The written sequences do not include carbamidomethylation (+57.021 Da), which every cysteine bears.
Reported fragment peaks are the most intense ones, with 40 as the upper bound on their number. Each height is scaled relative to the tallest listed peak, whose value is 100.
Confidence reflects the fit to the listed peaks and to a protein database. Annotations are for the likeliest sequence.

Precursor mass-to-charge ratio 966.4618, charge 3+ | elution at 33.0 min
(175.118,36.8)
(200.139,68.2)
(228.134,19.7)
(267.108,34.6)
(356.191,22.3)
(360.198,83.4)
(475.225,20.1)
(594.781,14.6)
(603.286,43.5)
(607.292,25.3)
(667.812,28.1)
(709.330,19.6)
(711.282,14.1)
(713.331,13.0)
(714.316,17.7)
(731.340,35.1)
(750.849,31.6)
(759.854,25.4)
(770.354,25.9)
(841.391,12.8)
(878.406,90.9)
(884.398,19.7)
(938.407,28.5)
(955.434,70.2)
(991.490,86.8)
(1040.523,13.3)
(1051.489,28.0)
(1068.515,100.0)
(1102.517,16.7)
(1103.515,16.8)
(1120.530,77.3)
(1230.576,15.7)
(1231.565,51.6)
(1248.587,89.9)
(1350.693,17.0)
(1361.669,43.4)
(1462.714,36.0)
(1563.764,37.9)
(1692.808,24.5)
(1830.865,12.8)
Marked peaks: y(1) 175.118, a(2) 200.139, b(2) 228.134, HE internal 267.108, b(3) 356.191, y(3) 360.198, y(4) 475.225, b(10)-NH3++ 594.781, y(5) 603.286, b(5) 607.292, b(11)++ 667.812, b(12)-H2O++ 709.330, y(6)-H2O 713.331, y(6)-NH3 714.316, y(6) 731.340, b(13)-H2O++ 759.854, b(6) 770.354, y(7) 878.406, b(7) 884.398, b(8)-NH3 938.407, b(8) 955.434, y(8) 991.490, a(9) 1040.523, b(9)-NH3 1051.489, b(9) 1068.515, y(9)-H2O 1102.517, y(9)-NH3 1103.515, y(9) 1120.530, y(10)-H2O 1230.576, y(10)-NH3 1231.565, y(10) 1248.587, y(11) 1361.669, y(12) 1462.714, y(13) 1563.764, y(14) 1692.808
Best candidate: NLQNHYNAIHETTIQELFQQDNAR (0.99)
Mods: none
Molecular formula: C124H189N39O42
Calculated mass: 2896.3852 Da
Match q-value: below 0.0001
Source protein: Glucose-6-phosphate isomerase (pgi, A5FLZ7)
Residues: 16-39
Measured neutral mass: 2896.364 Da
Residues the ladder does not order: N1-L2, N4-H5, N22-A23

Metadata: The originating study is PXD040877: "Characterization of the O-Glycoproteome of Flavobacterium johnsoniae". The sample analysed here came from Flavobacterium johnsoniae UW101. Sample conditions: strain: UW101; material: soluble fraction; extract: SDS-PAGE gel bands, trypsin digest. The protein sample was treated with trypsin for digestion. Run on Orbitrap Fusion Lumos.